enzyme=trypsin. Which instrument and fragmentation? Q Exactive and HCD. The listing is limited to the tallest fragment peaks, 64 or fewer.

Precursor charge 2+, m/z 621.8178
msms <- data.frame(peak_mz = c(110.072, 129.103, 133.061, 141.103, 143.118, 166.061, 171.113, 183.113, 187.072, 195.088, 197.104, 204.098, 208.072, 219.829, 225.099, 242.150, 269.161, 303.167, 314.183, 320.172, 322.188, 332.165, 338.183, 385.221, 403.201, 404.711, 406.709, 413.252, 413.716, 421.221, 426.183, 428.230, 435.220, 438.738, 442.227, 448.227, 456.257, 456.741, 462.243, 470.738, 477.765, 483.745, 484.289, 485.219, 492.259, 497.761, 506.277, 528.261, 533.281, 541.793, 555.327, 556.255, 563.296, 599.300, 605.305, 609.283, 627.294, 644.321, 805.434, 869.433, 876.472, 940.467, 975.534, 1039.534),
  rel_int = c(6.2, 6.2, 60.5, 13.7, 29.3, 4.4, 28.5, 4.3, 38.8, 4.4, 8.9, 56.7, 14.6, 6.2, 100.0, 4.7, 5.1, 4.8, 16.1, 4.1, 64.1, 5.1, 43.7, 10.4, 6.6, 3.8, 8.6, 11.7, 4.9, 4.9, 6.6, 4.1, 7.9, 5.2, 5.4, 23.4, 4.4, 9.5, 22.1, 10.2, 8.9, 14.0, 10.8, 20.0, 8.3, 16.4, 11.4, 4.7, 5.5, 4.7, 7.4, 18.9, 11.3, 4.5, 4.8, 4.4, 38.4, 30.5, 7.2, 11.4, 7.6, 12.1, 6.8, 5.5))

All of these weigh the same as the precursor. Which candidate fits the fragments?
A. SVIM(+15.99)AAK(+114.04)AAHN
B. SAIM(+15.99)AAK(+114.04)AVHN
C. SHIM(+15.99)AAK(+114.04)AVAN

SHIM(+15.99)AAK(+114.04)AVAN, candidate C. Matches (b and y ions) = 1 for A, 1 for B and 13 for C.

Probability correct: 99%
Peak assignments:
110.072: imm. H
133.061: y1
143.118: int AV-CO
171.113: int AV
187.072: y2-NH3
197.104: a2
204.098: y2
225.099: b2
242.150: int AVA
303.167: y3
314.183: int AK(+114.04)
320.172: b3-H2O
332.165: int IM(+15.99)A
338.183: b3
385.221: int AAK(+114.04)
403.201: int IM(+15.99)AA
413.252: int K(+114.04)AV
421.221: b4-CH4SO
435.220: b7++
456.257: int AAK(+114.04)A
470.738: b8++
484.289: int AK(+114.04)AV
485.219: b4
492.259: b5-CH4SO
528.261: a5
556.255: b5
563.296: b6-CH4SO
599.300: a6
609.283: b6-H2O
627.294: b6
805.434: b7-CH4SO
869.433: b7
876.472: b8-CH4SO
940.467: b8
975.534: b9-CH4SO
1039.534: b9